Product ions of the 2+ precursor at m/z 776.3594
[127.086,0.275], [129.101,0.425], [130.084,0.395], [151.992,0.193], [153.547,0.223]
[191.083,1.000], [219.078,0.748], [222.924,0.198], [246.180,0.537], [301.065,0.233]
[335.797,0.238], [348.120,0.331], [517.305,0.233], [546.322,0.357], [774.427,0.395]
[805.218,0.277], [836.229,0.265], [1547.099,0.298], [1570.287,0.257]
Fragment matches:
* 246.180 = y2
* 546.322 = y5
* 774.427 = y7
* 219.078 = b2
* 348.120 = b3
* 129.101 = y1-H2O
* 130.084 = y1-NH3
* 191.083 = a2
Proposed peptides:
1) M[+15.9949]AEDDTVIDKGDVK: 0.90
Mods: oxidation on M1
Formula: C63H106N16O27S
Theoretical neutral mass: 1550.7134 Da
Matched intensity: 61%
Cleavages seen: 5 of 13
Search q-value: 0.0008
Source protein: Iron-sulfur cluster insertion protein ErpA 2 (erpA, A0A0K2GHP6)
Protein's organism: Nitrospira moscoviensis
Observed mass: 1550.704 Da

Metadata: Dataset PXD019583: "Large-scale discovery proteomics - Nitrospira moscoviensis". Derived from Nitrospira moscoviensis. Sample details: run type: fraction series; strain: M-1; genome: NZ_CP011801.1; material: cells; medium: NOB mineral salts medium with nitrite; setting: membrane bioreactor, steady state; extract: soluble protein fraction, high pH reversed-phase fractionated; fraction: high pH fraction 1. The protease here was trypsin. Acquisition instrument: Q Exactive.